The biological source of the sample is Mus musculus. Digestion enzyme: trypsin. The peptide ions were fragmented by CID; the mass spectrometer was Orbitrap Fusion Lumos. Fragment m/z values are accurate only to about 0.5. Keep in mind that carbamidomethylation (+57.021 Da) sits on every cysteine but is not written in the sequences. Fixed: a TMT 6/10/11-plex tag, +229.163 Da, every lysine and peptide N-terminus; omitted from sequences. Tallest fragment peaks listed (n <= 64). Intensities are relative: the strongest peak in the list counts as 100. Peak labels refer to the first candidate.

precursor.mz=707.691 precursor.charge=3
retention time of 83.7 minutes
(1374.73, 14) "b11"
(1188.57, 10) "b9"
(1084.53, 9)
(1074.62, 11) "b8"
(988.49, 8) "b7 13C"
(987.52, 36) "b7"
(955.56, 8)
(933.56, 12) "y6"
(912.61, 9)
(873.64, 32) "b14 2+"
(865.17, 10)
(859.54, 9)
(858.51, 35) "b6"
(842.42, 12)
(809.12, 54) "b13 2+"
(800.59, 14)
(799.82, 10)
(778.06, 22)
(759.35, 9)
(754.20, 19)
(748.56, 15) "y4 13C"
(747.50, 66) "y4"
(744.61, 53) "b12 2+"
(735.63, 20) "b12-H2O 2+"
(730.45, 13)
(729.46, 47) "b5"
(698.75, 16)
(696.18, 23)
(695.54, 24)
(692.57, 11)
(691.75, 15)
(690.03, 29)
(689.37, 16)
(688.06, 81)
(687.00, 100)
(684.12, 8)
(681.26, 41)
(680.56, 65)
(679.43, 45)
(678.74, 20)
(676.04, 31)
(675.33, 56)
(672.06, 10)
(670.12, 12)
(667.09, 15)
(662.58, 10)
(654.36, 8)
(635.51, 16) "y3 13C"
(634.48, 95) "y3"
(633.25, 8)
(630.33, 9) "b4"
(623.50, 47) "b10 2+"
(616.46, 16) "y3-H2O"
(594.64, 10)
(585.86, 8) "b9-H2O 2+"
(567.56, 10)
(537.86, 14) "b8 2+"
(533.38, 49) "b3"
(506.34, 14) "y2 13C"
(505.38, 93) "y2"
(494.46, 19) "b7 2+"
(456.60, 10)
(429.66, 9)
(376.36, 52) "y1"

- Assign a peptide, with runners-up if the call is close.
  DSTPVEESNGELEEK - high

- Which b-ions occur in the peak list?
  b3, b4, b5, b6, b7, b8, b9, b10, b11, b12, b13 and b14.

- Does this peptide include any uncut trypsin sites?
  Zero missed sites.

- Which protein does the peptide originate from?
  tRNA (adenine(58)-N(1))-methyltransferase non-catalytic subunit TRM6 (Trmt6, Q8CE96), residues 282 to 296.